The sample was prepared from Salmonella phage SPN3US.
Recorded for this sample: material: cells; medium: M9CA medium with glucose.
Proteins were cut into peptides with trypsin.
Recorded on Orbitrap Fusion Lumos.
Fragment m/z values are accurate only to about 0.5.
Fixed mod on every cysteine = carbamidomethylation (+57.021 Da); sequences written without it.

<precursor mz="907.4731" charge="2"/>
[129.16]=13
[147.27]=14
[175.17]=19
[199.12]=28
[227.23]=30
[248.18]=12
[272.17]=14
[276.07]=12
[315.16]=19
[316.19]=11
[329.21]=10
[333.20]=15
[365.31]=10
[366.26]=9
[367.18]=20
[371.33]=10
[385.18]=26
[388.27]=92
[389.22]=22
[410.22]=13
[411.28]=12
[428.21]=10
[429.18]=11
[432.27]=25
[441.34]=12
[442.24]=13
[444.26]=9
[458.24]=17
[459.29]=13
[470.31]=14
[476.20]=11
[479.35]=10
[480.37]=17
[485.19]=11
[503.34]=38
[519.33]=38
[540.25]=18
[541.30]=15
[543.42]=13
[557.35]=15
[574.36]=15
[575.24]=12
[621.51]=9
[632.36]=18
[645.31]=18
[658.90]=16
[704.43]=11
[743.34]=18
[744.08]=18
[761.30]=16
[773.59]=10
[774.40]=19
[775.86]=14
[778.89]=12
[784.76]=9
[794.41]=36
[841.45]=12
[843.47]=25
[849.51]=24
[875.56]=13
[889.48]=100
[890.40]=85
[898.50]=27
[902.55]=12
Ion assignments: 175.17 y1; 388.27 y4; 503.34 y5; 574.36 y6; 645.31 y7; 774.40 y8; 902.55 y9; 658.90 y13^2; 744.08 y15^2; 794.41 y16^2; 227.23 b2; 385.18 b4; 367.18 b4-H2O; 480.37 b5-H2O; 199.12 a2; 470.31 a5; 557.35 y6-NH3 or y11-H2O^2; 898.50 parent-H2O^2; 389.22 y4+i
Best candidate: LITGIGQNDKEAAN[Deamidated]GVGR
Confidence in the match: highly likely, 95%
Not ruled out: n/a
Theoretical neutral mass: 1812.9330 Da; Mass error: -0.7 ppm; Protein: Putative terminase large subunit (SPN3US_0260, G5DF03); Position in protein: 198-215; Species: Salmonella phage; Order not fixed by the main ion series: G6-D9, G15-G17